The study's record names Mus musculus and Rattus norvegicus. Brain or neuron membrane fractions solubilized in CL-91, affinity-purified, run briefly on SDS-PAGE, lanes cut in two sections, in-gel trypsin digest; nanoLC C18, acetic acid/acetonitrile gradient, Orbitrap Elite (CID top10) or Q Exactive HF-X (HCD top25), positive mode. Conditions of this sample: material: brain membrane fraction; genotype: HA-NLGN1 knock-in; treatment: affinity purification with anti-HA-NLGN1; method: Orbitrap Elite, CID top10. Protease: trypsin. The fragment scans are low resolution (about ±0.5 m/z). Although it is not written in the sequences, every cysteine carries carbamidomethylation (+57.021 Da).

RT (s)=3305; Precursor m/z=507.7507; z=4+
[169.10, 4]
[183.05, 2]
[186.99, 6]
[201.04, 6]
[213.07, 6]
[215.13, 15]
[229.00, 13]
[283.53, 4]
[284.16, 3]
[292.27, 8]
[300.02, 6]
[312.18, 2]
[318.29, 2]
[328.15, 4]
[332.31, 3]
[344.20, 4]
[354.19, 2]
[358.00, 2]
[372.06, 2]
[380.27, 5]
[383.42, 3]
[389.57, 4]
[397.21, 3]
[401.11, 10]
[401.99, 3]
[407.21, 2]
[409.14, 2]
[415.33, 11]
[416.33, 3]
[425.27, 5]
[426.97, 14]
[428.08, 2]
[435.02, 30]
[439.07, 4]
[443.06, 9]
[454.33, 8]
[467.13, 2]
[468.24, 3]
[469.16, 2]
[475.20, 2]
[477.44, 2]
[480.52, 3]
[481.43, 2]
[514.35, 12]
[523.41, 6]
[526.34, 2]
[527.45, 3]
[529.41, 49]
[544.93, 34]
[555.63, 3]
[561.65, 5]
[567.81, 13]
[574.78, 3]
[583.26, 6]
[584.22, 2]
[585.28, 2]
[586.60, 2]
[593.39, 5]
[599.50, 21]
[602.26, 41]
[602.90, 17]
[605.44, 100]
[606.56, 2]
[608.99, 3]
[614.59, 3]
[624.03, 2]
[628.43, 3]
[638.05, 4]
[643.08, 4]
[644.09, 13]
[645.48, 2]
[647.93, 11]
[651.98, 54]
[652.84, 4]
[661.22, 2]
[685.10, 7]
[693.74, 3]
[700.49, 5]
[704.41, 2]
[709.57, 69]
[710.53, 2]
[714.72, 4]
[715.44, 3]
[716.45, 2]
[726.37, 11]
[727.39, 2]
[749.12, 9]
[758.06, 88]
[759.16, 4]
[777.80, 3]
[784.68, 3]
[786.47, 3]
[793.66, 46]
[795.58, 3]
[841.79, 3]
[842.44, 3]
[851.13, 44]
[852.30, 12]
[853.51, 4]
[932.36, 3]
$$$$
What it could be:
1. VDIS(+27.99)APDVDVHGPDWHLK, 85%
Modifications: formylation on S4; Explained intensity: 67%; Bond coverage: 12 of 17; From protein: AHNAK nucleoprotein (Ahnak, E9Q616); Stretches of unproven order: V1-D2, V10-H11, P13-D14, H16-K18
Annotated peaks: 397.21 y3 +HLK, 292.27 y4++ +W, 795.58 y6 +PD, 426.97 y7++ +G, 544.93 y9++ +VH, 602.26 y10++ +D, 651.98 y11++ +V, 435.02 y11+++, 709.57 y12++ +D, 758.06 y13++ +P, 793.66 y14++ +A, 529.41 y14+++, 851.13 y15++ +S(+27.99), 567.81 y15+++, 605.44 y16+++ +I, 215.13 b2 +VD, 328.15 b3 +I, 443.06 b4 +S(+27.99), 514.35 b5 +A, 726.37 b7 +PD, 749.12 y13-H2O++, 415.33 a4, 727.39 b7 isotope